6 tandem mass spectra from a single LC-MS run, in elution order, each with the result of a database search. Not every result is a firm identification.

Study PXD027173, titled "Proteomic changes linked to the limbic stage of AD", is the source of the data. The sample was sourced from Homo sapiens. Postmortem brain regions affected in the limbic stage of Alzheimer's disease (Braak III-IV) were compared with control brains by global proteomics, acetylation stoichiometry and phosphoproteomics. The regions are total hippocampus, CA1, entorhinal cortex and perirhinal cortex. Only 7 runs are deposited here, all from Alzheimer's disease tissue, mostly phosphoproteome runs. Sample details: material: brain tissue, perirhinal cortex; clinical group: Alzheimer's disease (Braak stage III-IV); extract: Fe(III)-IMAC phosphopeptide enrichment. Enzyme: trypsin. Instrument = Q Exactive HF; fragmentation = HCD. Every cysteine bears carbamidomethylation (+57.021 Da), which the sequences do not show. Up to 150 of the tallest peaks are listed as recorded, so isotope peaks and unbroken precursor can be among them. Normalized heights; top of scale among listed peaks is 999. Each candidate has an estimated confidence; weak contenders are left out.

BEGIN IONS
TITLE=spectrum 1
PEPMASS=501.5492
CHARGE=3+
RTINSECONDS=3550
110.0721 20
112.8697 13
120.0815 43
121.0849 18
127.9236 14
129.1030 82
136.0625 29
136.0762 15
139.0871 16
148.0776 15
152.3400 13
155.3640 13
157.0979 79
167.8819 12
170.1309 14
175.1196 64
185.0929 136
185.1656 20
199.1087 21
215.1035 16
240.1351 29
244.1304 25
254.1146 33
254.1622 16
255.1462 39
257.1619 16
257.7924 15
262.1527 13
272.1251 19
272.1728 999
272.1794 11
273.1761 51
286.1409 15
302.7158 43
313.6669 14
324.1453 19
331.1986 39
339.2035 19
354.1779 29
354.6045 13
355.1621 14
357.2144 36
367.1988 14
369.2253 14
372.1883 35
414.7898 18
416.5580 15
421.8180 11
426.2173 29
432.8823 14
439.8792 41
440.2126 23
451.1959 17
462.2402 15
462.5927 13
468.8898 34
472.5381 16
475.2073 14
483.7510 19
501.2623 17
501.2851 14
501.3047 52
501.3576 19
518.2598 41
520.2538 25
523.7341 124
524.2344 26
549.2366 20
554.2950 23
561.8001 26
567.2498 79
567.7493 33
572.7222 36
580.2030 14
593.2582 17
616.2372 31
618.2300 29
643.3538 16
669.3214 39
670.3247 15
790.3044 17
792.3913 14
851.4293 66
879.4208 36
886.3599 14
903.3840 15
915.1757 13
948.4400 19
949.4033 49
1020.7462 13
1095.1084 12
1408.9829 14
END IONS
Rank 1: SPS(+79.97)IDS(+79.97)IQKDPR
Match confidence: fairly confident, 85%
Lower-ranked matches: S(+79.97)PSIDS(+79.97)IQKDPR (doubtful, 15%)
Modifications: phosphorylation on S3 and phosphorylation on S6 | Chemical formula: C56H97N17O27P2 | Monoisotopic mass: 1501.6215 Da | Cleavages seen: 6 of 11
Peak labels for the first candidate: 175.1196 y1; 272.1728 y2; 643.3538 y5; 472.5381 y11(3+); 185.0929 b2; 580.2030 b5; 616.2372 b10(2+); 254.1622 y2-H2O; 255.1462 y2-NH3; 313.6669 y5-NH3(2+); 254.1146 b3-H3PO4; 367.1988 b4-H3PO4; 567.2498 b10-H3PO4(2+); 157.0979 a2; 468.8898 prec-H3PO4(3+); 244.1304 internal-KD; 257.1619 internal-QK; 372.1883 internal-QKD; 273.1761 y2 13C; 567.7493 b10-H3PO4(2+) 13C

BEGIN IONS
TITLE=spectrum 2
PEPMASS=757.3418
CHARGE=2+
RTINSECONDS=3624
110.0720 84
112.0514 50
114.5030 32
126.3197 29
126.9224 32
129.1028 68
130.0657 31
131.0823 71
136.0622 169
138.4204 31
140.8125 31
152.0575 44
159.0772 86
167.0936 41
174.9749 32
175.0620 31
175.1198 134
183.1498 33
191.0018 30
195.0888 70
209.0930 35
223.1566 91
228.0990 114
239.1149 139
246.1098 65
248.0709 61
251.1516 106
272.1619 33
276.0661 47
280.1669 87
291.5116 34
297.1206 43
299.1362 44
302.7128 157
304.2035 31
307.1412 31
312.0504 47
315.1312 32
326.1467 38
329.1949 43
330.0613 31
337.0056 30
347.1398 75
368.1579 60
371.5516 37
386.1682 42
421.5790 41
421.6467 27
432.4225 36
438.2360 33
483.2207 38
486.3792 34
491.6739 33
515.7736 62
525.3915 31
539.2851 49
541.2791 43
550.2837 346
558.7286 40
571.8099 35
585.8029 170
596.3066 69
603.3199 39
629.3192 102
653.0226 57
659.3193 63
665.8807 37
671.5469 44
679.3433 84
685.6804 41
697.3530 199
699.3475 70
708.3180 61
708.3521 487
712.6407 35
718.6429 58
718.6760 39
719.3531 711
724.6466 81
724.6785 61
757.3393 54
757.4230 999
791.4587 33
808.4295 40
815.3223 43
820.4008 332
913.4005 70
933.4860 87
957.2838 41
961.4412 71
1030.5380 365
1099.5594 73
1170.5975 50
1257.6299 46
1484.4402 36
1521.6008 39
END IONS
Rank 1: SASAS(+79.97)PLTPCSVTR
Match confidence: confident, 99%
Lower-ranked matches: none
Modifications: phosphorylation on S5 | Chemical formula: C58H101N18O25PS | Monoisotopic mass: 1512.6644 Da | Cleavages seen: 7 of 13 | Source protein: MAP7 domain-containing protein 1 (MAP7D1, Q3KQU3)
Peak labels: 175.1198 y1; 719.3531 y6; 820.4008 y7; 933.4860 y8; 1030.5380 y9; 515.7736 y9(2+); 159.0772 b2; 246.1098 b3; 1099.5594 y10-H3PO4; 550.2837 y10-H3PO4(2+); 1170.5975 y11-H3PO4; 585.8029 y11-H3PO4(2+); 1257.6299 y12-H3PO4; 629.3192 y12-H3PO4(2+); 228.0990 b3-H2O; 299.1362 b4-H2O; 386.1682 b5-H3PO4; 483.2207 b6-H3PO4; 596.3066 b7-H3PO4; 697.3530 b8-H3PO4; 131.0823 a2; 708.3521 prec-H3PO4(2+); 757.3393 prec(2+); 248.0709 internal-CS; 347.1398 internal-CSV

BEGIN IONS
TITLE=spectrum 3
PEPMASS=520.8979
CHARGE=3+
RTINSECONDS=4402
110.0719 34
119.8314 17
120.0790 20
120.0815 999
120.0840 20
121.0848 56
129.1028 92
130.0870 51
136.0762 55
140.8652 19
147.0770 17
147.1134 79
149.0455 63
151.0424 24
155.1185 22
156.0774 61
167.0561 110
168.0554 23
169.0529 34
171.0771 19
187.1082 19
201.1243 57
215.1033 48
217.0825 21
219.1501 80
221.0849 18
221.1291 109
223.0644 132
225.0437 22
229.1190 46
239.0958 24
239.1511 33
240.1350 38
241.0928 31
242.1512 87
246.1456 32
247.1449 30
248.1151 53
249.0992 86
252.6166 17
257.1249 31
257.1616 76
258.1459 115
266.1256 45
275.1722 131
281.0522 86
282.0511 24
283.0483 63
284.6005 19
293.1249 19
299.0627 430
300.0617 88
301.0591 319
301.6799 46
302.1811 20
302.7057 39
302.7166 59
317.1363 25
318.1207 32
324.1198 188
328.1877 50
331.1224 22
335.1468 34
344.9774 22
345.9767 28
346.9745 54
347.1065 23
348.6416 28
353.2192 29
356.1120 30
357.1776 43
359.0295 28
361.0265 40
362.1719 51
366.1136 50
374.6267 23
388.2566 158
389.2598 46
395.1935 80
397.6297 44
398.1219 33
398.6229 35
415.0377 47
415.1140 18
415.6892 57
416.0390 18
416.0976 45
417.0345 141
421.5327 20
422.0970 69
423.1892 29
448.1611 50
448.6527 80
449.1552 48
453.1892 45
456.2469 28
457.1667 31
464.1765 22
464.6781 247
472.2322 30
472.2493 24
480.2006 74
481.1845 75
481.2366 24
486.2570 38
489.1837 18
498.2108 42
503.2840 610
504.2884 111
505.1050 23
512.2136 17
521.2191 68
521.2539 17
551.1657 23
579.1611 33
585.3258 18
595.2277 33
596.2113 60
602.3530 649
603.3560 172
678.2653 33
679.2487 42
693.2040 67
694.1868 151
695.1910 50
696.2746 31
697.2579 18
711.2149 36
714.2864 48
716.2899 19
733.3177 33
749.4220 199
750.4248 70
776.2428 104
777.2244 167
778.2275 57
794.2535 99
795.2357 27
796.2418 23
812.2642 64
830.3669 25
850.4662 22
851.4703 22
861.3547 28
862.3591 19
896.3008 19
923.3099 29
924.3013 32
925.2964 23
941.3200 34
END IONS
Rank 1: QHS(+79.97)YDTFVDLQK
Match confidence: confident, 99%
Lower-ranked matches: none
Modifications: phosphorylation on S3 | Chemical formula: C66H98N17O25P | Monoisotopic mass: 1559.6657 Da | Cleavages seen: 8 of 11 | Source protein: Glutamate receptor ionotropic, NMDA 2B (GRIN2B, Q13224)
Peak labels: 147.1134 y1; 275.1722 y2; 388.2566 y3; 503.2840 y4; 602.3530 y5; 301.6799 y5(2+); 749.4220 y6; 850.4662 y7; 266.1256 b2; 711.2149 b5; 356.1120 b5(2+); 812.2642 b6; 129.1028 y1-H2O; 130.0870 y1-NH3; 257.1616 y2-H2O; 258.1459 y2-NH3; 486.2570 y4-NH3; 585.3258 y5-NH3; 248.1151 b2-H2O; 249.0992 b2-NH3; 335.1468 b3-H3PO4; 415.1140 b3-H2O; 416.0976 b3-NH3; 498.2108 b4-H3PO4; 579.1611 b4-NH3; 693.2040 b5-H2O; 694.1868 b5-NH3; 347.1065 b5-H2O(2+); 714.2864 b6-H3PO4; 794.2535 b6-H2O; 795.2357 b6-NH3; 397.6297 b6-H2O(2+); 398.1219 b6-NH3(2+); 861.3547 b7-H3PO4; 941.3200 b7-H2O; 187.1082 internal-VD-CO; 201.1243 internal-DL-CO; 215.1033 internal-VD; 217.0825 internal-DT; 219.1501 internal-FV-CO; 229.1190 internal-DL; 242.1512 internal-LQ; 247.1449 internal-FV; 328.1877 internal-VDL; 357.1776 internal-DLQ; 362.1719 internal-FVD; 456.2469 internal-VDLQ; 110.0719 immonium H; 120.0815 immonium F; 136.0762 immonium Y; 121.0848 immonium F 13C; 302.1811 y5(2+) 13C; 389.2598 y3 13C; 504.2884 y4 13C; 603.3560 y5 13C; 695.1910 b5-NH3 13C; 750.4248 y6 13C; 796.2418 b6-NH3 13C; 851.4703 y7 13C; 862.3591 b7-H3PO4 13C

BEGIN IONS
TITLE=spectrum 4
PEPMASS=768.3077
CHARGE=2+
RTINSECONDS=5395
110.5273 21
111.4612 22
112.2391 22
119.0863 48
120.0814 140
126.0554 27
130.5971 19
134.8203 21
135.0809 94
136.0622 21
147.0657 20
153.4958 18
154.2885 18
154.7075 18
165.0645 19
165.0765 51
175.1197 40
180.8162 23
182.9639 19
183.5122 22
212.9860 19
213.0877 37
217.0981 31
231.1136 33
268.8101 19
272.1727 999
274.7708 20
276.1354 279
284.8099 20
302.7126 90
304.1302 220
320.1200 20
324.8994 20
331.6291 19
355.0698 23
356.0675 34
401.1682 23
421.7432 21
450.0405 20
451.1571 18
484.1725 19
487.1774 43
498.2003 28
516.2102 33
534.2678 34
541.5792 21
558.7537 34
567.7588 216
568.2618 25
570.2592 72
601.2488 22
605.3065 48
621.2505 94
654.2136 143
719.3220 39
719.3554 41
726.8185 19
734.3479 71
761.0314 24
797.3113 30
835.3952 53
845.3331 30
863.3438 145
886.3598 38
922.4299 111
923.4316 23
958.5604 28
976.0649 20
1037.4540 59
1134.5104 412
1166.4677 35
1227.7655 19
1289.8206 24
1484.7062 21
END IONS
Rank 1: S(+79.97)SFPDSTEAFDPR
Match confidence: leaning, 65%
Lower-ranked matches: SS(+79.97)FPDSTEAFDPR (doubtful, 35%)
Source protein: Membrane-associated guanylate kinase, WW and PDZ domain-containing protein 2 (MAGI2, Q86UL8)
Peak labels for the first candidate: 175.1197 y1; 272.1727 y2; 534.2678 y4; 605.3065 y5; 734.3479 y6; 835.3952 y7; 922.4299 y8; 1037.4540 y9; 1134.5104 y10; 567.7588 y10(2+); 558.7537 y10-H2O(2+); 304.1302 b3-H3PO4; 516.2102 b5-H3PO4; 1166.4677 b11-H3PO4; 719.3220 prec-H3PO4(2+); 213.0877 internal-PD; 401.1682 internal-PDST; 601.2488 internal-PDSTEA; 120.0814 immonium F; 568.2618 y10(2+) 13C; 923.4316 y8 13C

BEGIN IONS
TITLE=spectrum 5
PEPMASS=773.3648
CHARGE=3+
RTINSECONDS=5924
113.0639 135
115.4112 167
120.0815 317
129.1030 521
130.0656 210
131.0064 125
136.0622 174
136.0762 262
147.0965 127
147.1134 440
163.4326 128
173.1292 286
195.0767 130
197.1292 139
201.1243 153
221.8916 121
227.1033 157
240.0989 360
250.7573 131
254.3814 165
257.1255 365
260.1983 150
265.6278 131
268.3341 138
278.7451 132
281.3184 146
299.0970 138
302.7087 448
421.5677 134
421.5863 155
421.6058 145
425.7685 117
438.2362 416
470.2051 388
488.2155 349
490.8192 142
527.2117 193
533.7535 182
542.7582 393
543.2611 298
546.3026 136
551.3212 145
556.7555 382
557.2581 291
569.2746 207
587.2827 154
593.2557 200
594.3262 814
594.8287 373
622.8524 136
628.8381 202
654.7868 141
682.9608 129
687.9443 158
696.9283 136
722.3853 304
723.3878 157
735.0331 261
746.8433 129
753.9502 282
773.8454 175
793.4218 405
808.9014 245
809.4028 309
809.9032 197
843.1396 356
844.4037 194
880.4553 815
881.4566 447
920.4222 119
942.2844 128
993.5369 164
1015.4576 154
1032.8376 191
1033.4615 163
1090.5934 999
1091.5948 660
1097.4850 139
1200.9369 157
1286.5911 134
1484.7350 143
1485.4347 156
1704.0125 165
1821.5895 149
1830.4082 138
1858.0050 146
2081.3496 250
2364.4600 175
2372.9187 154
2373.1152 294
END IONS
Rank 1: QQFTVSSGES(+79.97)PPLSAGNIYQK
Match confidence: leaning, 75%
Lower-ranked matches: QQFTVS(+79.97)SGESPPLSAGNIYQK (doubtful, 10%); QQFTVSS(+79.97)GESPPLSAGNIYQK (doubtful, 10%)
Source protein: WD repeat-containing protein 81 (WDR81, Q562E7)
Peak labels for the first candidate: 147.1134 y1; 438.2362 y3; 551.3212 y4; 722.3853 y6; 793.4218 y7; 880.4553 y8; 993.5369 y9; 1090.5934 y10; 594.3262 y11(2+); 257.1255 b2; 129.1030 y1-H2O; 628.8381 y12-H3PO4(2+); 808.9014 y16-H3PO4(2+); 240.0989 b2-NH3; 488.2155 b4-NH3; 587.2827 b5-NH3; 1033.4615 b10-H3PO4; 120.0815 immonium F; 136.0762 immonium Y; 594.8287 y11(2+) 13C; 723.3878 y6 13C; 809.4028 y16-H3PO4(2+) 13C; 809.9032 y16-H3PO4(2+) 13C2; 881.4566 y8 13C; 1091.5948 y10 13C

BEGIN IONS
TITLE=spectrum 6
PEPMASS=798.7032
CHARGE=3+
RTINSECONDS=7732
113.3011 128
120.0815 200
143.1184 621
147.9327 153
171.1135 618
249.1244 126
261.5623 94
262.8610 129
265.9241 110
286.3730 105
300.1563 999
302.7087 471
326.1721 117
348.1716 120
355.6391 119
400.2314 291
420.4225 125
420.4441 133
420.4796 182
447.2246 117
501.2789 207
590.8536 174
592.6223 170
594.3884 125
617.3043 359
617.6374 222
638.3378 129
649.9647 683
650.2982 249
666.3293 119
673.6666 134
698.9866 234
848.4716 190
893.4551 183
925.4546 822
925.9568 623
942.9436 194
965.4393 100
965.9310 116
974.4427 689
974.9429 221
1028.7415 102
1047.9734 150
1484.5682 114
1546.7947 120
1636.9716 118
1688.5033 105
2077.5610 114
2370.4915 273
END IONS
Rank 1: GLEFPM(+15.99)TDLDMLS(+79.97)PIHTPQR
Match confidence: fairly confident, 85%
Lower-ranked matches: none
Modifications: oxidation on M6 and phosphorylation on S13 | Chemical formula: C101H161N26O35PS2 | Monoisotopic mass: 2393.0797 Da | Cleavages seen: 7 of 19 | Source protein: Target of Myb1 membrane trafficking protein (TOM1, O60784)
Peak labels: 400.2314 y3; 501.2789 y4; 638.3378 y5; 848.4716 y7; 974.4427 y16(2+); 1047.9734 y17(2+); 698.9866 y17(3+); 171.1135 b2; 300.1563 b3; 447.2246 b4; 925.4546 y16-H3PO4(2+); 965.4393 y16-H2O(2+); 143.1184 a2; 120.0815 immonium F; 925.9568 y16-H3PO4(2+) 13C; 974.9429 y16(2+) 13C